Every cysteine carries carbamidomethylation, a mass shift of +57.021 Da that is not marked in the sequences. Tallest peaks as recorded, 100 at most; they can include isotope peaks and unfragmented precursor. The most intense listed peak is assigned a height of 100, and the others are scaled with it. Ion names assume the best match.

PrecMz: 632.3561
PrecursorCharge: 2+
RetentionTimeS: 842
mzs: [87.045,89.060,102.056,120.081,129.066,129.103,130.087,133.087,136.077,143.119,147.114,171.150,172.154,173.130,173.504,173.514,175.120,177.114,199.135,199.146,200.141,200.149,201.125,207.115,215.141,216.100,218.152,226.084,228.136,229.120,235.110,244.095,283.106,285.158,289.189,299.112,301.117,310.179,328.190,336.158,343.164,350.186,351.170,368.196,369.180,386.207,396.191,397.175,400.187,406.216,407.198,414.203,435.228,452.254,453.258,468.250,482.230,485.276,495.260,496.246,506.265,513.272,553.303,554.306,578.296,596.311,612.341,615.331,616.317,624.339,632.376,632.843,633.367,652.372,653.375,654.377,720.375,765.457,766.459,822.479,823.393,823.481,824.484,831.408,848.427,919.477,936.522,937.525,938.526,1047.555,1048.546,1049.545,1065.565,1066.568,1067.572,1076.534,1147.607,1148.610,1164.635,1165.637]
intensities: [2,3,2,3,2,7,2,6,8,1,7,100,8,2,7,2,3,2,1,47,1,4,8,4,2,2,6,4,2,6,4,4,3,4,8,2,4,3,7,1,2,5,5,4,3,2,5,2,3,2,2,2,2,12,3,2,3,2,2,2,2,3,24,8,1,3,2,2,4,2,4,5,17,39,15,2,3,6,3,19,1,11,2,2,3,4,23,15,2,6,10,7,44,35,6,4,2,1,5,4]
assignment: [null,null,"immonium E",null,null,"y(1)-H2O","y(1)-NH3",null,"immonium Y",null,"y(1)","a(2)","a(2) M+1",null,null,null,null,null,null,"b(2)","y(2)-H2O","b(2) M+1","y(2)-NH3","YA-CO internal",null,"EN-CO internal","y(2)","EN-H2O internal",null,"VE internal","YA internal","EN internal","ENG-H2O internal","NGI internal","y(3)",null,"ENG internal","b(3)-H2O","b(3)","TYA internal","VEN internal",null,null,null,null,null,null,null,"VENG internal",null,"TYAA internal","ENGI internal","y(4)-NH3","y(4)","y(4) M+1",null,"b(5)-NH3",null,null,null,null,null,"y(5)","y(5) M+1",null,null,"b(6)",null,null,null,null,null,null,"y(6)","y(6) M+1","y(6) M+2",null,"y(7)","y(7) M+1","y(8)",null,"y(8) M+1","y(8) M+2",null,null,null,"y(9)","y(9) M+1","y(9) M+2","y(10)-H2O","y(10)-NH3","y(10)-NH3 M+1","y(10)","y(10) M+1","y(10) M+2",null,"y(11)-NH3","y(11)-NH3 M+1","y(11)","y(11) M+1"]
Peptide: VVENGIVTYAAK - 0.99
Modifications: none
Molecular formula: C57H94N14O18
Theoretical neutral mass: 1262.6871 Da
Error: +8.4 ppm
Explained intensity: 81%
Taxon: Saccharomyces cerevisiae
Precursor neutral mass: 1262.698 Da

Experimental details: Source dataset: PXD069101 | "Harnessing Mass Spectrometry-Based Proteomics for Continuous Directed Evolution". This one is from Saccharomyces cerevisiae. Sample details: method: nano C18 LC, Orbitrap Fusion DDA, label-free. Proteins were subjected to digestion with trypsin. Peptides were fragmented with HCD.